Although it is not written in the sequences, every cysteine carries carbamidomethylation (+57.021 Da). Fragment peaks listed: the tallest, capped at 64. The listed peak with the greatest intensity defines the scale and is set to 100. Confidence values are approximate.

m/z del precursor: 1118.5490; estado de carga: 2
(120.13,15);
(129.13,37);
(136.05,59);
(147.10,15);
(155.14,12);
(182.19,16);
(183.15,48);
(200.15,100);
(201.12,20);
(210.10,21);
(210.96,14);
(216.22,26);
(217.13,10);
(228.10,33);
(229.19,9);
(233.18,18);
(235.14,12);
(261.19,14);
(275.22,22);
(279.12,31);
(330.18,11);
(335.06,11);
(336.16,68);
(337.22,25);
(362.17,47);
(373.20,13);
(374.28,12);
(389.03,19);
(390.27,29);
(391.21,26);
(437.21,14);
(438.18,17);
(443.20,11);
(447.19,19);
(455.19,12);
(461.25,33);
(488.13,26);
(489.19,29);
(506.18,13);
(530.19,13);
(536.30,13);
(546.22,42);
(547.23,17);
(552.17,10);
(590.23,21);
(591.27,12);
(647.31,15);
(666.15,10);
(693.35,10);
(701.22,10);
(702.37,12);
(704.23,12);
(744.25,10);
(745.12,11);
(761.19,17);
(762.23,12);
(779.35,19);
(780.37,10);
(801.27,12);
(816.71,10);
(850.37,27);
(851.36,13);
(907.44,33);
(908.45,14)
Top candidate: QVYDGFSFIGNTGPYEVSKK - 99%
Modified residues: none; Calculated monoisotopic mass: 2235.0848 Da; Precursor mass error: -0.6 ppm; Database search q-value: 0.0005; Order not fixed by the main ion series: Q1-V2, Y3-D4, G5-T12, P14-E16
Labelled peaks:
120.13,Imm-F
129.13,y1-18
136.05,Imm-Y
147.10,y1
200.15,a2
210.10,b2-18
228.10,b2
275.22,y2
362.17,y3
373.20,b3-18
443.20,y4-18
461.25,y4
488.13,b4-18
489.19,b4-17
506.18,b4
546.22,b5-17
547.23,b5-17+i
590.23,y5 or y11(2+)
779.35,b7-18
850.37,y7
851.36,y7+i
907.44,y8
908.45,y8+i

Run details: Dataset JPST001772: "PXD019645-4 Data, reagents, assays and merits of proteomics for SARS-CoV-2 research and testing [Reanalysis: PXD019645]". Spectral libraries for DIA and PRM assays of viral proteins were also generated. Proteolytic enzyme: trypsin. Acquired on Orbitrap Fusion Lumos. Fragment tolerance: 0.5 m/z.